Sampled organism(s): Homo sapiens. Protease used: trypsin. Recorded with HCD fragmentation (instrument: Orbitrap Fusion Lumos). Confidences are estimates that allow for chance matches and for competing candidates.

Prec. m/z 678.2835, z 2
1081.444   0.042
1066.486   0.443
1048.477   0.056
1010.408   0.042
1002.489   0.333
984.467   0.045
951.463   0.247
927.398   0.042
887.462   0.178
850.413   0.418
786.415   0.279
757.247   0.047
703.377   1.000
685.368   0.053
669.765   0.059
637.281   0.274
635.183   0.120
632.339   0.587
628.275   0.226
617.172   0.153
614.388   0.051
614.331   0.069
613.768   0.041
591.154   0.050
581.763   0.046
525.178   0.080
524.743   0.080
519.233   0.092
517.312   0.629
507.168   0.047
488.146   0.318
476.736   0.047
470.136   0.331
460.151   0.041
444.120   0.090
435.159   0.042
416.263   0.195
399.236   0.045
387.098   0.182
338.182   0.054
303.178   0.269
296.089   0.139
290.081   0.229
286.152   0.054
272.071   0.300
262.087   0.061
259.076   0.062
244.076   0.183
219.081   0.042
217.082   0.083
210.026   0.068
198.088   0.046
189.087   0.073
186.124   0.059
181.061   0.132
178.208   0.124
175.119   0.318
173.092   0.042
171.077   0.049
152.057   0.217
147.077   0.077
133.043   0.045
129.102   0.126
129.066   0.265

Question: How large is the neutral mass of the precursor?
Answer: Neutral mass = 2 × (m/z − 1.00728) = 1354.552 Da.

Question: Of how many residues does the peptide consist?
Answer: It has 11 residues.

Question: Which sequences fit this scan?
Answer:
#1 EC[Carbamidomethyl]DTM[Oxidation]ADTLQR [0.99]

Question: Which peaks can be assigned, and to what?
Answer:
133.04 immonium C(cam)
175.12 y1
189.09 DT-CO internal
217.08 DT internal
219.08 M[Oxidation]A internal
262.09 a2
272.07 b2-H2O
286.15 y2-NH3
290.08 b2
303.18 y2
387.10 b3-H2O
399.24 y3-NH3
416.26 y3
435.16 DTM[Oxidation]A internal
488.15 b4-H2O
517.31 y4
524.74 y9-H2O^2
581.76 y10-CH4SO^2
613.77 y10^2
614.33 y5-H2O
632.34 y5
635.18 b5-H2O
669.77 parent-NH3^2
685.37 y6-H2O
703.38 y6
786.42 y7-CH4SO
850.41 y7
887.46 y8-CH4SO
951.46 y8
1002.49 y9-CH4SO
1048.48 y9-H2O
1066.49 y9

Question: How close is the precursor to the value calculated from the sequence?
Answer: The computed m/z is 678.2819; the error is therefore +2.3 ppm.

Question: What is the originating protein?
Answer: RecQ-like DNA helicase BLM (BLM, P54132), residues 900 to 910.